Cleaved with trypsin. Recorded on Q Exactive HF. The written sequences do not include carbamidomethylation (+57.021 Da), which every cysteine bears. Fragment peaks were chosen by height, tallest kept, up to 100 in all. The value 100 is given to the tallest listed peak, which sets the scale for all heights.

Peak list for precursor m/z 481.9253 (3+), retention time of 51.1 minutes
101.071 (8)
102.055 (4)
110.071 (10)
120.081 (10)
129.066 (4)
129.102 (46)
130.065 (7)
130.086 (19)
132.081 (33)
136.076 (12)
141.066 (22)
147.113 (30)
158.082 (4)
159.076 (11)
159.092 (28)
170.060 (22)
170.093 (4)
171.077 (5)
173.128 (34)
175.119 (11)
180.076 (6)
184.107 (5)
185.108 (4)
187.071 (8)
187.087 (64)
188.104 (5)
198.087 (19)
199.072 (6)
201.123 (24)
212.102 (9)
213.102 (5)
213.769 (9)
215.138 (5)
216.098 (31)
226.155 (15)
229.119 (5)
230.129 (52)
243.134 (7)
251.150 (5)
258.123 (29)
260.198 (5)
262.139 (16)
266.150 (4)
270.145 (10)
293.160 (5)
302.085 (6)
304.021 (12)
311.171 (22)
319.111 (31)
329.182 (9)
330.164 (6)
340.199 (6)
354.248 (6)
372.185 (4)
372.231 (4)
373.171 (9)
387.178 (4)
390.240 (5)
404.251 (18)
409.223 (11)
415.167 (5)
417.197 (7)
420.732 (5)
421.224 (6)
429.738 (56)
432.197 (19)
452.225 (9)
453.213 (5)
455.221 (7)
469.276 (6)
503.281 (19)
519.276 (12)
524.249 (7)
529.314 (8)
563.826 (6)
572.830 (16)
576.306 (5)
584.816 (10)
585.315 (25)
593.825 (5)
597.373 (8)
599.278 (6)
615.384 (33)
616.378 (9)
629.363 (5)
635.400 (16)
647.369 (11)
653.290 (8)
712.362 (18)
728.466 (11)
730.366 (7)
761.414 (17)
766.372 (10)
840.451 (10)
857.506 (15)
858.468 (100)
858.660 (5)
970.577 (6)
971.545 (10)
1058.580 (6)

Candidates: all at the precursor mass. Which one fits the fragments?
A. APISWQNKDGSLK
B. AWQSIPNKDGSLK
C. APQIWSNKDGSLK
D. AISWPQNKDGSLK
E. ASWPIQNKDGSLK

B, that is, AWQSIPNKDGSLK. b and y ion matches: 6 for A, 12 for B, 6 for C, 6 for D and 7 for E.

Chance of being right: 99%
Fragment assignments: y8 at 858.468 | y8^2+ at 429.738 | a2 at 230.129 | y1-H2O at 129.102 | y1 at 147.113 | b2 at 258.123 | W immonium at 159.092 | y11-NH3^2+ at 585.315 | internal QSI-H2O at 311.171 | y1-NH3 at 130.086 | y4 at 404.251 | y7 at 761.414 | y5 at 519.276 | y6 at 647.369 | y8-H2O at 840.451 | y11-H2O^2+ at 584.816 | y9 at 971.545 | internal QSI at 329.182 | internal DGSL at 373.171 | Q immonium at 101.071 | internal PNKD at 455.221 | y10 at 1058.580 | internal PNK at 340.199 | y8-NH3^2+ at 421.224 | internal PNKDGS at 599.278 | y2 at 260.198 | y8-H2O^2+ at 420.732 | y11^2+ at 593.825 | y6-H2O at 629.363